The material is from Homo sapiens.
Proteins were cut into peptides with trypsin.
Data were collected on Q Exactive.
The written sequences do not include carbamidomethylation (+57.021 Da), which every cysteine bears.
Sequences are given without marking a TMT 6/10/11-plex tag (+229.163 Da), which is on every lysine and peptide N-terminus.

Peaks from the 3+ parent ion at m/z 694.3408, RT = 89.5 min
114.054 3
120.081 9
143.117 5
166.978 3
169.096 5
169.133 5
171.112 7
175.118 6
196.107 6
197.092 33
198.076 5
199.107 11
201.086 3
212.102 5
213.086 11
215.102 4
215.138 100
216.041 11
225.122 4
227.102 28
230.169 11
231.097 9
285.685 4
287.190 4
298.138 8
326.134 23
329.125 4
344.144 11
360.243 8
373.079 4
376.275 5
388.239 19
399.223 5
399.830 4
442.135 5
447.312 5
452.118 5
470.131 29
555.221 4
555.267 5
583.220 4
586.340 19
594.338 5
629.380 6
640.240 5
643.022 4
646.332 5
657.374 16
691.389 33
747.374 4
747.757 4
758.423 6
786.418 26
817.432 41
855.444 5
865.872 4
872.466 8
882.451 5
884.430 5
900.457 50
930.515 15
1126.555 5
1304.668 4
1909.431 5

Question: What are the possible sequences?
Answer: GTPTAENPEY(ph)LGLDVPV
Probability: 99%
Next best: nothing close

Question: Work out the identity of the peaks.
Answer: 215.138 = y(2), 216.041 = imm Y(ph), 230.169 = intact tag, 287.190 = b(1), 360.243 = a(2), 388.239 = b(2), 399.223 = internal LGLD, 452.118 = internal PEY(ph)-H2O, 470.131 = internal PEY(ph), 586.340 = b(4), 629.380 = a(5), 640.240 = internal PEY(ph)LG, 657.374 = b(5), 758.423 = a(6), 786.418 = b(6), 872.466 = a(7), 882.451 = b(7)-H2O, 900.457 = b(7), 1126.555 = b(9)

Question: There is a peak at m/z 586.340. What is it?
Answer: The peak at m/z 586.340 is the ion b(4), which here means the first 4 residues (GTPT), charge 1+.

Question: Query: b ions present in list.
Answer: b1, b2, b4, b5, b6, b7 and b9.

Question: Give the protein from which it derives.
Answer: Receptor tyrosine-protein kinase erbB-2 (ERBB2, P04626), residues 1239 to 1255.

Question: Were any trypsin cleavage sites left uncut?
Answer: Count: 0.